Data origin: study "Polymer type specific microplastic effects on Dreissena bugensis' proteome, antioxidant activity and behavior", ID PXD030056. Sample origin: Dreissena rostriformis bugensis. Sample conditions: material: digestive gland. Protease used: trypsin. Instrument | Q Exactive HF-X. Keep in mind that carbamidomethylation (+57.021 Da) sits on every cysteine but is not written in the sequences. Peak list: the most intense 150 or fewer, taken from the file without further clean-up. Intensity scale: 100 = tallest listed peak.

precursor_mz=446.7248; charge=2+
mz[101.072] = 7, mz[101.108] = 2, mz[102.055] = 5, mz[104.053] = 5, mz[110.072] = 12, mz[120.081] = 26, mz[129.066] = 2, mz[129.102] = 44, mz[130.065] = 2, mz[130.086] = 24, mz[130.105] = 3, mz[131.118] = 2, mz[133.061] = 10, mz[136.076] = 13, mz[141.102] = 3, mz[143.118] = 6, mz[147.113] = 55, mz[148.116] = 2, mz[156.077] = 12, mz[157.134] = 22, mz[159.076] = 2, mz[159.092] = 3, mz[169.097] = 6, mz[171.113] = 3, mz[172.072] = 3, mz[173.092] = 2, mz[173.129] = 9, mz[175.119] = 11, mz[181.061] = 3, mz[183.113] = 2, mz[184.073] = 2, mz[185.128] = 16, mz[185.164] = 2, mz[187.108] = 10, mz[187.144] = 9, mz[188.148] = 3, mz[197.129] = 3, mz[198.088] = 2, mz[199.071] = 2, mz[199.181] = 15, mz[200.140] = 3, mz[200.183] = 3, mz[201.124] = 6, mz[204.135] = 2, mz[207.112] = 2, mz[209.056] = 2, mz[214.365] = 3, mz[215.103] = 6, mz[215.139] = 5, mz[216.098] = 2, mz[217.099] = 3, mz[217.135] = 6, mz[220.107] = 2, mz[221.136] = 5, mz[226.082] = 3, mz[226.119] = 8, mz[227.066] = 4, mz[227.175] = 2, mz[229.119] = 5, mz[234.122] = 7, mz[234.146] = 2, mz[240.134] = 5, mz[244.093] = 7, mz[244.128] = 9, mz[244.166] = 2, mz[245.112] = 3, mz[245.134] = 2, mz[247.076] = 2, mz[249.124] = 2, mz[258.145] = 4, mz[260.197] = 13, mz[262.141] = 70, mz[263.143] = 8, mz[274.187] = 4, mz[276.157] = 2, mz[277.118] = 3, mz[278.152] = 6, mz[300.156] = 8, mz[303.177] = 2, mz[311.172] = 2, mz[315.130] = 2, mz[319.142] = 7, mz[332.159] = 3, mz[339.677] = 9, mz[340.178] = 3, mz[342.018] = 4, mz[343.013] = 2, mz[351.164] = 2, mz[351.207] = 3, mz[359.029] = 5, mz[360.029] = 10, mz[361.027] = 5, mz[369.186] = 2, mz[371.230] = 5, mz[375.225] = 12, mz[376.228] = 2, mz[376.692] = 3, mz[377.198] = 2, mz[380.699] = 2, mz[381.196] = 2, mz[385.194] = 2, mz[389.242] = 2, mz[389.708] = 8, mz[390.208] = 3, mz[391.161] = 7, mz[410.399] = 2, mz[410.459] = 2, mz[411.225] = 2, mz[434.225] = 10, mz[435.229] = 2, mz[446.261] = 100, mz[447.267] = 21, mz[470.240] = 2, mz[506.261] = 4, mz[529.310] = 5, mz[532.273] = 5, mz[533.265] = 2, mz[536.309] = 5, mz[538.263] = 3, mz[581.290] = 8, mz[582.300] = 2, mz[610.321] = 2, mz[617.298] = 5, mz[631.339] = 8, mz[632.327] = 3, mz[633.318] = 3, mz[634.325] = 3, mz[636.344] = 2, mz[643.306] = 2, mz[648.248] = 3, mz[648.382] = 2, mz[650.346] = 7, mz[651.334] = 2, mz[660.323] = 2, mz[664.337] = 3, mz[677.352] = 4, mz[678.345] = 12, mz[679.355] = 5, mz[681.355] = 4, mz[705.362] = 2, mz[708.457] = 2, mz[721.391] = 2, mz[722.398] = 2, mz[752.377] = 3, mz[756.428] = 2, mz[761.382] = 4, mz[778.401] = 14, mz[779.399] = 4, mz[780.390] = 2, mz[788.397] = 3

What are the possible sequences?
VDPFSAEK
Certainty: 0.98
Close rivals: none

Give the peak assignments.
101.108: immonium K; 102.055: immonium E; 120.081: immonium F; 129.102: y1-H2O; 130.086: y1-NH3; 130.105: y1-H2O isotope; 147.113: y1; 148.116: y1 isotope; 187.108: a2; 215.103: b2; 258.145: y2-H2O; 276.157: y2; 332.159: int. PFS; 339.677: y6 2+; 340.178: y6 2+ isotope; 434.225: y4; 435.229: y4 isotope; 581.290: y5; 617.298: b6; 678.345: y6; 679.355: y6 isotope

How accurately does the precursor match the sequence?
Calc. m/z 446.7242, error +1.4 ppm.

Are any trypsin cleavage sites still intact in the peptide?
No missed sites.

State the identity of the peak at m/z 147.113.
m/z 147.113 is y1: the last residue (K), charge 1+.